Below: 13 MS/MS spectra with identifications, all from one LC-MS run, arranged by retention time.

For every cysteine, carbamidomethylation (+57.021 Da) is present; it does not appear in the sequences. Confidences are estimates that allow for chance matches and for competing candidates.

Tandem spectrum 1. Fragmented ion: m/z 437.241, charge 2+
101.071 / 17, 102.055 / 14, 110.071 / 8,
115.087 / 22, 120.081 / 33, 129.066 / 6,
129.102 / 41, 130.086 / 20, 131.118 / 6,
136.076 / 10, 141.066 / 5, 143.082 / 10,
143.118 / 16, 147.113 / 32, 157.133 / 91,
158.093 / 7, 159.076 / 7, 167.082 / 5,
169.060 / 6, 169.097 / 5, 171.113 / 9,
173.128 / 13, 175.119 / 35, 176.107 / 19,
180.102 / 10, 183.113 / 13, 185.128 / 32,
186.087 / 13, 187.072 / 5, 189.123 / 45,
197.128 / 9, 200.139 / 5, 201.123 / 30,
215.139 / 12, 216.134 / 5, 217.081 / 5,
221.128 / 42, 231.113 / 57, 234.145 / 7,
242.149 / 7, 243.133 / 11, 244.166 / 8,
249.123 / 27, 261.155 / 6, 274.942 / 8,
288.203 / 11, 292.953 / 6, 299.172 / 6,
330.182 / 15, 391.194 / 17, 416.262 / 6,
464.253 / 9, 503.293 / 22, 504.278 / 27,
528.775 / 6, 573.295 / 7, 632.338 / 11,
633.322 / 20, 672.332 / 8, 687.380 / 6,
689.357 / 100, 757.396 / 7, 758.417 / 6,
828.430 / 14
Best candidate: ALGQLSER
Confidence: good, 95%
PTMs: none
Elemental formula: C36H64N12O13
Calculated mass: 872.4716 Da
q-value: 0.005
Source protein: Malate dehydrogenase (D9Q98_009161, A0A9D4TPA7)
Fragment ions: immonium Q 101.071, immonium E 102.055, a2 157.133, y1-NH3 158.093, y1 175.119, b2 185.128, b3 242.149, int LGQ 299.172, y3 391.194, y4 504.278, y5 632.338, y6-NH3 672.332, y6 689.357

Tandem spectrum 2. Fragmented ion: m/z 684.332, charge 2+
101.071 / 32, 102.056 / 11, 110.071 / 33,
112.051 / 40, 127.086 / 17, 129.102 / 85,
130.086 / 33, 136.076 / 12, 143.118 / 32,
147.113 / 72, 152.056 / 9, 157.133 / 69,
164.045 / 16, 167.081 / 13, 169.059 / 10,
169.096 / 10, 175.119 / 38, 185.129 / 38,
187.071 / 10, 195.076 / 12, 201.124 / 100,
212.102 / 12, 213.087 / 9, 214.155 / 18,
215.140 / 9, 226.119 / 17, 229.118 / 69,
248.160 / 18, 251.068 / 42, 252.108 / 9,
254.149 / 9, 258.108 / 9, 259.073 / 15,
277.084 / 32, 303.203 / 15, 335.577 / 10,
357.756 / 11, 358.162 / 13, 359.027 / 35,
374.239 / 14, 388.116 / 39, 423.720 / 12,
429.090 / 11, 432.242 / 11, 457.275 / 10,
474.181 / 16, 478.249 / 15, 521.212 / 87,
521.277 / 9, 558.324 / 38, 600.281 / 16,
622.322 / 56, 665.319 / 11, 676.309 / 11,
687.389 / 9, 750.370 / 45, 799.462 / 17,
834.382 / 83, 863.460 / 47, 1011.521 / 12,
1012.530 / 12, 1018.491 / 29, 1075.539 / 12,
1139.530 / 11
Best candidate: VEEM[Oxidation]LQTM[Oxidation]AGVK
Confidence: firm, 99%
PTMs: oxidation on M4 and oxidation on M8
Elemental formula: C56H98N14O21S2
Calculated mass: 1366.6472 Da
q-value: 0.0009
Source protein: HMA domain-containing protein (D9Q98_008844, A0A9D4YU47)
Fragment ions: immonium Q 101.071, immonium E 102.056, y1-H2O 129.102, y1-NH3 130.086, y1 147.113, a2 201.124, b2 229.118, y3 303.203, b3 358.162, y4 374.239, y8-NH3²⁺ 423.720, y8²⁺ 432.242, y5-CH4SO 457.275, y5 521.277, y6-CH4SO 558.324, b5-H2O 600.281, y6 622.322, y7 750.370, y8-CH4SO 799.462, y8 863.460, y10-CH4SO 1075.539, y10 1139.530

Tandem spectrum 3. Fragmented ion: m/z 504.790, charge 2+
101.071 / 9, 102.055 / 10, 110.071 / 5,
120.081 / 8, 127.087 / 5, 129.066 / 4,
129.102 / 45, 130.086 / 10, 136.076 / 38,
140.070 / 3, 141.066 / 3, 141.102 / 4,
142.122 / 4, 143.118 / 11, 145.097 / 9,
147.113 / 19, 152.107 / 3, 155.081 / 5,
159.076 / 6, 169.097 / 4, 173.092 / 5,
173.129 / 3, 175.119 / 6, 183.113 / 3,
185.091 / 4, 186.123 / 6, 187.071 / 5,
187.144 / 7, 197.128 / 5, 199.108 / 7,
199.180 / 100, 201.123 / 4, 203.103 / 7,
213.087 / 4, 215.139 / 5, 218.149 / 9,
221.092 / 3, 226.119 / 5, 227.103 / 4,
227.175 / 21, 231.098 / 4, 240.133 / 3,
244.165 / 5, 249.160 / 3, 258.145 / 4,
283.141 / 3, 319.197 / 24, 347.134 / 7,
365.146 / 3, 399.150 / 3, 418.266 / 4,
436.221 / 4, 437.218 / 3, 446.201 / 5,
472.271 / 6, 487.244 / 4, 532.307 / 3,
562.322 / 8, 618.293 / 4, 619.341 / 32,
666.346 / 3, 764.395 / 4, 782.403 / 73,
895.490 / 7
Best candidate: IIYGGSVTAK
Confidence: firm, 99%
PTMs: none
Elemental formula: C46H77N11O14
Calculated mass: 1007.5651 Da
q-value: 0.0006
Source protein: Triosephosphate isomerase (D9Q98_009017, A0A9D4TH01)
Fragment ions: y1-H2O 129.102, y1-NH3 130.086, immonium Y 136.076, int TA-CO 145.097, y1 147.113, int TA-H2O 155.081, int TA 173.092, a2 199.180, y2-NH3 201.123, y2 218.149, int YG 221.092, b2 227.175, y3 319.197, int YGGS 365.146, y4 418.266, y6 562.322, y7 619.341, y8-H2O 764.395, y8 782.403, y9 895.490

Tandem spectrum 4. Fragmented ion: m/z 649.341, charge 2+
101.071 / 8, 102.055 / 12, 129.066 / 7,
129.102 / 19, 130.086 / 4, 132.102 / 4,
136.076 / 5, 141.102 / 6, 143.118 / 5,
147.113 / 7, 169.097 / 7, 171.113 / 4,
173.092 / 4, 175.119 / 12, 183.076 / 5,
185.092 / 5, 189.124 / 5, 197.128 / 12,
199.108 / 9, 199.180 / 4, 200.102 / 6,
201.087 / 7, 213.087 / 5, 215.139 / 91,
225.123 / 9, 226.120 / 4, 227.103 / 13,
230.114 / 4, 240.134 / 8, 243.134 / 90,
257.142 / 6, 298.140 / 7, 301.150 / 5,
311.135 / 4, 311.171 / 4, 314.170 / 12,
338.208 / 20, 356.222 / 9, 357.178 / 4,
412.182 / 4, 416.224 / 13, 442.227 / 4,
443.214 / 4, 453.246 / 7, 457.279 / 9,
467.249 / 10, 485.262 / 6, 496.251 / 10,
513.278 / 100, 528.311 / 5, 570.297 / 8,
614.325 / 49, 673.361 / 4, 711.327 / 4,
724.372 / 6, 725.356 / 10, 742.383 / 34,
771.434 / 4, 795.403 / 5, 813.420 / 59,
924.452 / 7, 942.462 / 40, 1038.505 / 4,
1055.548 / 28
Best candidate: EILEAQTPPSGR
Confidence: firm, 99%
PTMs: none
Elemental formula: C55H92N16O20
Calculated mass: 1296.6674 Da
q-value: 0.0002
Source protein: Photosystem I P700 chlorophyll a apoprotein A2 (psaB, P56342)
Fragment ions: immonium Q 101.071, a1 102.055, int TP-CO 171.113, int EA-CO 173.092, y1 175.119, int EA-H2O 183.076, int PS 185.092, int TP 199.108, int AQ 200.102, int EA 201.087, a2 215.139, b2-H2O 225.123, int QT 230.114, b2 243.134, int AQT 301.150, int LEA 314.170, b3-H2O 338.208, y4 416.224, int LEAQ 442.227, b4-H2O 467.249, b4 485.262, y5-NH3 496.251, y5 513.278, y6 614.325, y7-H2O 724.372, y7-NH3 725.356, y7 742.383, y8-H2O 795.403, y8 813.420, y9-H2O 924.452, y9 942.462, y10 1055.548

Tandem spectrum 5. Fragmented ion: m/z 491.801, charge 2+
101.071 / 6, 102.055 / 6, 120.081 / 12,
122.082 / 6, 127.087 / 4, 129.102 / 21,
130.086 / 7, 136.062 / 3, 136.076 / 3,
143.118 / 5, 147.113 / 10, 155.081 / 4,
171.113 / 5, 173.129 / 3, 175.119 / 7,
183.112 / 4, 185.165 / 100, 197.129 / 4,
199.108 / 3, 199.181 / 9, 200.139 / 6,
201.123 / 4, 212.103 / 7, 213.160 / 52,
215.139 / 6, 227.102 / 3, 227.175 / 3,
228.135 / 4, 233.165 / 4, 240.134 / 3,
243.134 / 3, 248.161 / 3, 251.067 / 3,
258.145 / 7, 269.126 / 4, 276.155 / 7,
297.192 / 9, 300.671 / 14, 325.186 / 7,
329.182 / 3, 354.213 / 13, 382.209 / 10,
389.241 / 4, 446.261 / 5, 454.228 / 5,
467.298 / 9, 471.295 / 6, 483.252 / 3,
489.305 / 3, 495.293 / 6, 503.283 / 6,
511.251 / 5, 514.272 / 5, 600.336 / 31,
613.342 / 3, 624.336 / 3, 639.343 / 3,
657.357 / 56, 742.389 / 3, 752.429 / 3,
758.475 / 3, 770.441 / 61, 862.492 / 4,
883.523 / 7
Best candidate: VLLGPGGIEK
Confidence: firm, 99%
PTMs: none
Elemental formula: C45H79N11O13
Calculated mass: 981.5859 Da
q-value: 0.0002
Source protein: Malate dehydrogenase (D9Q98_005770, A0A9D4YWQ9)
Fragment ions: immonium E 102.055, int GP-CO 127.087, y1-H2O 129.102, y1-NH3 130.086, int LG-CO 143.118, y1 147.113, int GP 155.081, int LG 171.113, a2 185.165, int LL-CO 199.181, int GPG 212.103, b2 213.160, int IE-CO 215.139, int LL 227.175, int GGI 228.135, int IE 243.134, y2-H2O 258.145, int GPGG 269.126, y2 276.155, y6²⁺ 300.671, int LGPG 325.186, y7²⁺ 329.182, y3 389.241, y4 446.261, int PGGIE 454.228, y5 503.283, y6 600.336, y7-H2O 639.343, y7 657.357, y8-H2O 752.429, y8 770.441, y9 883.523

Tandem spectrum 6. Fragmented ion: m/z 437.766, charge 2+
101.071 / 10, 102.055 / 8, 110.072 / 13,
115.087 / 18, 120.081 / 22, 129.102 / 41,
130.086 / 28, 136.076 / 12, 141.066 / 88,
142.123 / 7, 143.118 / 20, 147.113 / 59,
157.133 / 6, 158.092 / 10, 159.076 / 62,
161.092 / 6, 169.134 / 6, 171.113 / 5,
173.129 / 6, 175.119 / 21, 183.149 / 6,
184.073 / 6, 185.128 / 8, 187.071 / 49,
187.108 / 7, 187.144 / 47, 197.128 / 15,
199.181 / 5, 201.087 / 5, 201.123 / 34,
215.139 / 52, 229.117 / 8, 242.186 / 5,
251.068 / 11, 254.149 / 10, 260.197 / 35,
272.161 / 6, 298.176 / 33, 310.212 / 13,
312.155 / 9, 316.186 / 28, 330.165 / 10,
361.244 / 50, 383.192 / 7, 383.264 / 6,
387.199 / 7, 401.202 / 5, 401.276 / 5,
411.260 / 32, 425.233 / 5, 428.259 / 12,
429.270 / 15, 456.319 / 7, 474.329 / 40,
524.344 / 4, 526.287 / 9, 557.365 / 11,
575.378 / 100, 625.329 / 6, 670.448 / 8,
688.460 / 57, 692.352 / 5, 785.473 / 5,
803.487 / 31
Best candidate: ADITLTIK
Confidence: firm, 99%
PTMs: none
Elemental formula: C39H71N9O13
Calculated mass: 873.5171 Da
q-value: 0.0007
Source protein: SCP2 domain-containing protein (D9Q98_006258, A0A9D4TXB2)
Fragment ions: y1-H2O 129.102, y1-NH3 130.086, y1 147.113, a2 159.076, b2 187.071, int IT-CO 187.144, int IT-H2O 197.128, int DI-CO 201.123, int IT 215.139, int DI 229.117, y2-H2O 242.186, y2 260.197, a3 272.161, int TLT-H2O 298.176, int DIT-H2O 312.155, int TLT 316.186, int DIT 330.165, y3 361.244, b4-H2O 383.192, b4 401.202, int ITLT 429.270, y4-H2O 456.319, y4 474.329, y5-H2O 557.365, y5 575.378, y6-H2O 670.448, y6 688.460, y7-H2O 785.473, y7 803.487

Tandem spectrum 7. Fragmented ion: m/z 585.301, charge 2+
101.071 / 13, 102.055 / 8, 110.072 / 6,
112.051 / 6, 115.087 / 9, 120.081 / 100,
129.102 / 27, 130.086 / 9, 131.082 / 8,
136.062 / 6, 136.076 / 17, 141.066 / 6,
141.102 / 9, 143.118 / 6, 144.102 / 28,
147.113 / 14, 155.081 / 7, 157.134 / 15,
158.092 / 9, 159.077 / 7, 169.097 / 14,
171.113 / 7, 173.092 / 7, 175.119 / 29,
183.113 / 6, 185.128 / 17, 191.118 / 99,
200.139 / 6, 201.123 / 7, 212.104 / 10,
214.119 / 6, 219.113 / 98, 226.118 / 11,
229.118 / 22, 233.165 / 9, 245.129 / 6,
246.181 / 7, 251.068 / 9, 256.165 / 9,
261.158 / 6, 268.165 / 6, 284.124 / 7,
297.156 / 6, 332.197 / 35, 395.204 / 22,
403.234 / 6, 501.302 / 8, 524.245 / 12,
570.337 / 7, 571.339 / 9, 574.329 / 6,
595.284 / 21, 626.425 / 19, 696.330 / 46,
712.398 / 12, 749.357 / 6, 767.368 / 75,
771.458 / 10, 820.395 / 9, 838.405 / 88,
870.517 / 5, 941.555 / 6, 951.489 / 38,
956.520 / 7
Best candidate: AFLAATAEGYR
Confidence: firm, 99%
PTMs: none
Elemental formula: C53H80N14O16
Calculated mass: 1168.5877 Da
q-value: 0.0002
Source protein: Thiamine pyrimidine synthase (D9Q98_006322, A0A9D4TK63)
Fragment ions: immonium E 102.055, immonium F 120.081, immonium Y 136.076, int AT-H2O 155.081, int LA-CO 157.134, y1-NH3 158.092, int AT 173.092, y1 175.119, int LA 185.128, a2 191.118, b2 219.113, int FL-CO 233.165, int LAA 256.165, int FL 261.158, b3 332.197, y3 395.204, b4 403.234, y4 524.245, y5 595.284, y6 696.330, y7-H2O 749.357, y7 767.368, y8-H2O 820.395, y8 838.405, y9 951.489

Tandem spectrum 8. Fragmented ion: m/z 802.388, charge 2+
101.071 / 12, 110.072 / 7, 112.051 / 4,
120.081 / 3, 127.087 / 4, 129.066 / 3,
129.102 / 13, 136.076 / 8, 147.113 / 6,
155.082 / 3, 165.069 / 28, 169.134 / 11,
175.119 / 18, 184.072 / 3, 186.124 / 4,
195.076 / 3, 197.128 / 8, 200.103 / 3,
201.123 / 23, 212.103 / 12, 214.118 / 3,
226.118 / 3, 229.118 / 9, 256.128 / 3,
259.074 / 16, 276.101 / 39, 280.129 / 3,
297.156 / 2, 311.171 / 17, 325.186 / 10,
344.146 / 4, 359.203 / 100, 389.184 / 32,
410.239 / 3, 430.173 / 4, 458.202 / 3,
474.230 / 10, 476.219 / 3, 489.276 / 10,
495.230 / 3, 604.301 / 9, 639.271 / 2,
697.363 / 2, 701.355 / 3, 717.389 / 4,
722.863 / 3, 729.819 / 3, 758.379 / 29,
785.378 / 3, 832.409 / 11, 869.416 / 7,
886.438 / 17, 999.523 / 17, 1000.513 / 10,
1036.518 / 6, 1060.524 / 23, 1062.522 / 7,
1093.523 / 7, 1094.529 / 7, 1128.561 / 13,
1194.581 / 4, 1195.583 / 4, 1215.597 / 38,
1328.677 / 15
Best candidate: M[Oxidation]QLSELQGNIDPSR
Confidence: firm, 99%
PTMs: oxidation on M1
Elemental formula: C65H110N20O25S
Calculated mass: 1602.7672 Da
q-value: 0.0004
Source protein: Uncharacterized protein (D9Q98_010144, A0A9D4YWD8)
Fragment ions: immonium Q 101.071, y1 175.119, int LS 201.123, b2-CH4SO 212.103, int ID 229.118, b2-NH3 259.074, b2 276.101, b3-CH4SO 325.186, y3 359.203, b3 389.184, b4-H2O 458.202, y4 474.230, b4 476.219, y6 701.355, y7 758.379, y8-NH3 869.416, y8 886.438, y9 999.523, y10 1128.561, y11 1215.597, y12 1328.677

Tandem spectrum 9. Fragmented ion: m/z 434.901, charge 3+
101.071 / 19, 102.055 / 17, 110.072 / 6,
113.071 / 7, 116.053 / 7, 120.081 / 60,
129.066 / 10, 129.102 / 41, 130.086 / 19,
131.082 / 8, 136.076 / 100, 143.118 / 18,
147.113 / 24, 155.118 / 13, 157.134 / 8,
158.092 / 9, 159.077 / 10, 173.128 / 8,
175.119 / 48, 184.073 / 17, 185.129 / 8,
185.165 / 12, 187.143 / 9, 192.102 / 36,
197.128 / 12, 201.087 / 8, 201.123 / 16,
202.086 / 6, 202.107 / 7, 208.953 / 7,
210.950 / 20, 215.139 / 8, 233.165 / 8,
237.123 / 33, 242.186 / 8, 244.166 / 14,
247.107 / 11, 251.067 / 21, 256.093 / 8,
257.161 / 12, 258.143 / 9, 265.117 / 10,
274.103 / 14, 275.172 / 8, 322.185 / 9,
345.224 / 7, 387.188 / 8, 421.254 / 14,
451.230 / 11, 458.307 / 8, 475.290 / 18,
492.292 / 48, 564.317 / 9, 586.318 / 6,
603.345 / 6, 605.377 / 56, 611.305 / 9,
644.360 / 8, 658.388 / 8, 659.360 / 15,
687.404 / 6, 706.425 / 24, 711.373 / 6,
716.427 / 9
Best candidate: ASDLAELQSLQK
Confidence: good, 90%
PTMs: none
Elemental formula: C55H95N15O21
Calculated mass: 1301.6827 Da
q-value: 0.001
Source protein: phosphoenolpyruvate carboxykinase (ATP) (D9Q98_005714, A0A9D4TML4)
Fragment ions: immonium Q 101.071, immonium E 102.055, y1-H2O 129.102, y1-NH3 130.086, a2 131.082, y1 147.113, b2 159.077, b3-H2O 256.093, y2-H2O 257.161, y2-NH3 258.143, b3 274.103, y2 275.172, b4 387.188, y4 475.290, y5-NH3 586.318, y5 603.345, y6 716.427

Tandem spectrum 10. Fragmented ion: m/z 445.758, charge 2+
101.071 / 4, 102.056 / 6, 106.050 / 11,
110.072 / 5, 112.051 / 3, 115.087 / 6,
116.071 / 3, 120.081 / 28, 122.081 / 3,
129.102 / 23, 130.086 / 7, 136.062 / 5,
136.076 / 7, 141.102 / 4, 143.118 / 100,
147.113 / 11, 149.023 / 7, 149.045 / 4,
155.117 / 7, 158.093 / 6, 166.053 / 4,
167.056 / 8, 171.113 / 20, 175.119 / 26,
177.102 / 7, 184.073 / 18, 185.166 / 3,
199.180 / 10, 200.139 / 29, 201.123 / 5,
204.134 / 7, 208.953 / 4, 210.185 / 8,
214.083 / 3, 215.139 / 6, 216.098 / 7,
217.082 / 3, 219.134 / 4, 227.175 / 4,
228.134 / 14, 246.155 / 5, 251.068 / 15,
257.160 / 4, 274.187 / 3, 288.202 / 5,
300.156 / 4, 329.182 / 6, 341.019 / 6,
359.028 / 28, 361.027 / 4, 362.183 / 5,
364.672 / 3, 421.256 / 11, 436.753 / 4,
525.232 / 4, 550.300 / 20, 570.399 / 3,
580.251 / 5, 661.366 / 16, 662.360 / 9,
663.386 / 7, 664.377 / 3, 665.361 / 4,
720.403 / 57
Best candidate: GIGLEFVR
Confidence: good, 95%
PTMs: none
Elemental formula: C41H67N11O11
Calculated mass: 889.5022 Da
Fragment ions: immonium E 102.056, immonium F 120.081, a2 143.118, y1-NH3 158.093, b2 171.113, y1 175.119, a3 200.139, b3 228.134, y2-NH3 257.160, y2 274.187, int GLE 300.156, y3 421.256, p-H2O²⁺ 436.753, y4 550.300, y5 663.386, y6 720.403

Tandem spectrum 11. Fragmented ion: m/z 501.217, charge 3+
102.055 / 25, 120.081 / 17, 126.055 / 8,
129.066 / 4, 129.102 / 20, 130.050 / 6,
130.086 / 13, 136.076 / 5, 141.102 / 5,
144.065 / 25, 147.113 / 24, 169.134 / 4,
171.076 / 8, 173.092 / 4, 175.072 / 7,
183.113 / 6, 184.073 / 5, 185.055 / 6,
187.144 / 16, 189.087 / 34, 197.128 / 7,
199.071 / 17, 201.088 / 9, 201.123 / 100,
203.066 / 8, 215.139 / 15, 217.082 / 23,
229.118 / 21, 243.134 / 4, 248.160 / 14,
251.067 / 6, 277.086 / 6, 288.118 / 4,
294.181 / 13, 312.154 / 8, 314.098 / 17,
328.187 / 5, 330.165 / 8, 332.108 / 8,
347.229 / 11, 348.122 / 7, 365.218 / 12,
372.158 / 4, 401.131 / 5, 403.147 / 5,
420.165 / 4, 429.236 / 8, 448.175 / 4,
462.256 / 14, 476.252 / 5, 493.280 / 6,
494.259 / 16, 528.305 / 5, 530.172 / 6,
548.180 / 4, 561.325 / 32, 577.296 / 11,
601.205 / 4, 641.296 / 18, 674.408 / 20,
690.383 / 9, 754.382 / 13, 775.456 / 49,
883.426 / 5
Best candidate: DTDSEAELM[Oxidation]EAFK
Confidence: firm, 99%
PTMs: oxidation on M9
Elemental formula: C62H96N14O27S
Calculated mass: 1500.6290 Da
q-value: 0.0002
Source protein: Calmodulin (D9Q98_005101, A0A9D4TNT3)
Fragment ions: immonium E 102.055, immonium F 120.081, y1-H2O 129.102, y1-NH3 130.086, y1 147.113, y3²⁺ 183.113, a2 189.087, b2-H2O 199.071, b2 217.082, int SEA 288.118, y2 294.181, b3-H2O 314.098, b3 332.108, int M[Oxidation]EA 348.122, y3 365.218, b4-H2O 401.131, int DSEA 403.147, y4-H2O 476.252, y4 494.259, b5-H2O 530.172, b5 548.180, y5-CH4SO 577.296, b6-H2O 601.205, y5 641.296, y6-CH4SO 690.383, y6 754.382, y7 883.426

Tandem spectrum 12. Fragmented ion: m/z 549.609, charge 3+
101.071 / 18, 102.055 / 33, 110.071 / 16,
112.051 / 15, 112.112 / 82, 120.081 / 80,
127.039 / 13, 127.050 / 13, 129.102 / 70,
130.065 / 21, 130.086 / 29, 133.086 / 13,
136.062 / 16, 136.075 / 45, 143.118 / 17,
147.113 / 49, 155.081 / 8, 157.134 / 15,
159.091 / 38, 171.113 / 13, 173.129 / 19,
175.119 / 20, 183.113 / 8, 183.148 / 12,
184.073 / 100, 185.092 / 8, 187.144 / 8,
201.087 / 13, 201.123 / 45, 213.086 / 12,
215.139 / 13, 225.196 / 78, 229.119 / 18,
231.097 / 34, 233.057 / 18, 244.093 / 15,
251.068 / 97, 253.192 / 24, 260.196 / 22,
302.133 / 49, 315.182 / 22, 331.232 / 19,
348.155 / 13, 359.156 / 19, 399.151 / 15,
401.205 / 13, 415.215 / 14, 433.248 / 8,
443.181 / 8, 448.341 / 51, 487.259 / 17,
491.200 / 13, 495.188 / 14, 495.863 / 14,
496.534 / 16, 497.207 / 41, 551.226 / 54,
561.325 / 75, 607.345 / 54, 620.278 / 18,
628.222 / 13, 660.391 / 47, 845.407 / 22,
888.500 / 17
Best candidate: GDDQETLDLVTEAIK
Confidence: good, 90%
PTMs: none
Elemental formula: C69H115N17O29
Calculated mass: 1645.8047 Da
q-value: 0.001
Source protein: Uncharacterized protein (D9Q98_002674, A0A9D4TTU9)
Fragment ions: immonium Q 101.071, immonium E 102.055, y1-H2O 129.102, y1-NH3 130.086, y1 147.113, y2 260.196, y3 331.232, y5 561.325, b6-H2O 628.222, y6 660.391, y8 888.500

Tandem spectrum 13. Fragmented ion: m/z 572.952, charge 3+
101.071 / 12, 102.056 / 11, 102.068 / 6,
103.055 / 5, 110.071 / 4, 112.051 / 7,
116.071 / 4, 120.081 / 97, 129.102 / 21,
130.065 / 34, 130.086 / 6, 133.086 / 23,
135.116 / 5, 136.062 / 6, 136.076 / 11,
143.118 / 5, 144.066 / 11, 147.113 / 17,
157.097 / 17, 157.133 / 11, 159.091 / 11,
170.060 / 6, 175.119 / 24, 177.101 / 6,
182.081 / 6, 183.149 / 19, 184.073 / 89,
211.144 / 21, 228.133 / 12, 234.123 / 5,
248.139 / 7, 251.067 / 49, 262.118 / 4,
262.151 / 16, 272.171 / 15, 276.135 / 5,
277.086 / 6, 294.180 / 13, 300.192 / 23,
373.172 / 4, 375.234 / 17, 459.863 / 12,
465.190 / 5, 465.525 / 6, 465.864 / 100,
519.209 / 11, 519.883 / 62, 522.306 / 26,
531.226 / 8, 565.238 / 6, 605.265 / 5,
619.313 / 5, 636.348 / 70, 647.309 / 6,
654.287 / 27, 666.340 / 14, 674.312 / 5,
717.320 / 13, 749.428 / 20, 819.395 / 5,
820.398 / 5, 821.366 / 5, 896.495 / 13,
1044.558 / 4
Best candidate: VGAGLM[Oxidation]EM[Oxidation]FLNFLSR
Confidence: firm, 99%
PTMs: oxidation on M6 and oxidation on M8
Elemental formula: C76H121N19O22S2
Calculated mass: 1715.8375 Da
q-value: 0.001
Source protein: Uncharacterized protein (D9Q98_008985, A0A9D4TGZ0)
Fragment ions: immonium E 102.056, immonium F 120.081, a2 129.102, b2 157.097, y1 175.119, b3 228.133, y2 262.151, y3 375.234, y4 522.306, y5-NH3 619.313, y5 636.348, b7 674.312, y6 749.428, b8 821.366, y7 896.495

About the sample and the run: Source organism: Chlorella vulgaris. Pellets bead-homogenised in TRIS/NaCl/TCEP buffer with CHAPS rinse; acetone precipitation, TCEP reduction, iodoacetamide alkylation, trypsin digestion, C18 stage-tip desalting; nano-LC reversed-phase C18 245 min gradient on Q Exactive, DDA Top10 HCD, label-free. The sample: material: whole cells; treatment: spark discharge; extract: pellet; time: directly processed. For digestion, trypsin was used. The spectra come from Q Exactive, and fragmentation was by HCD.